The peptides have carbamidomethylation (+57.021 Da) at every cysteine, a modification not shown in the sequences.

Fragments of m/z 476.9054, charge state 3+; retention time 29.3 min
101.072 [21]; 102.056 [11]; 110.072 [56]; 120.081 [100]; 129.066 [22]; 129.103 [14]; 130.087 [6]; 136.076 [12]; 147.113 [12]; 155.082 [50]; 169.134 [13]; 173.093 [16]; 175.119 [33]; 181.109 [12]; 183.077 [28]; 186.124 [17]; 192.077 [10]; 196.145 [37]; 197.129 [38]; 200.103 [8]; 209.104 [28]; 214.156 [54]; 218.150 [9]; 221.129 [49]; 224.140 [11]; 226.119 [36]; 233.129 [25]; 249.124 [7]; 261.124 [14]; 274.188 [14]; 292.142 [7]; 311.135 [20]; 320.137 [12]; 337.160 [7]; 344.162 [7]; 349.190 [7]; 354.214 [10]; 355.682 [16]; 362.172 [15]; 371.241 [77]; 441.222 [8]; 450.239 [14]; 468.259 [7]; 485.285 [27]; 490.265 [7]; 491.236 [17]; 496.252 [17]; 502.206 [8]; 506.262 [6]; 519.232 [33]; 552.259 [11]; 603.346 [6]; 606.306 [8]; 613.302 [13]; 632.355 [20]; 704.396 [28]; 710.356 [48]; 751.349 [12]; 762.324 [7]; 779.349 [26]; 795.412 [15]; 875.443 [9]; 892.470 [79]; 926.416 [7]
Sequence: EAQAHPYFNPVR (prob. 99%)
Formula: C65H93N19O18; Calculated monoisotopic mass: 1427.6946 Da; Matched intensity: 58%; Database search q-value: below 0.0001; Measured neutral mass: 1427.694 Da; Order taken from the database: E1-H5
Fragment assignments: Q immonium 101.072, a1 102.056, H immonium 110.072, F immonium 120.081, Y immonium 136.076, internal PV-CO 169.134, a2 173.093, y1 175.119, internal AH-CO 181.109, b2-H2O 183.077, y3(2+) 186.124, internal PV 197.129, internal AQ 200.103, internal AH 209.104, internal PY-CO 233.129, internal PY 261.124, y2 274.188, b3-H2O 311.135, internal QAH 337.160, y3-NH3 354.214, y3 371.241, y4-NH3 468.259, y4 485.285, b5-H2O 519.232, y10-NH3(2+) 606.306, y5 632.355, b7-H2O 779.349, y6 795.412, y7-NH3 875.443, y7 892.470, b8-H2O 926.416
Apparently also in the isolation window: QIPYTMAK [z=2] - y1 147.113, y2 218.150, y3 349.190, y4 450.239, y5 613.302, y6 710.356

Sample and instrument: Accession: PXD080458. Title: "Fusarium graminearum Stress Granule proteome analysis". The analysed material came from Fusarium graminearum. Conditions of this sample: extract: stress granule-enriched fraction. The enzyme used for digestion was trypsin. What were the spectra measured on? Q Exactive.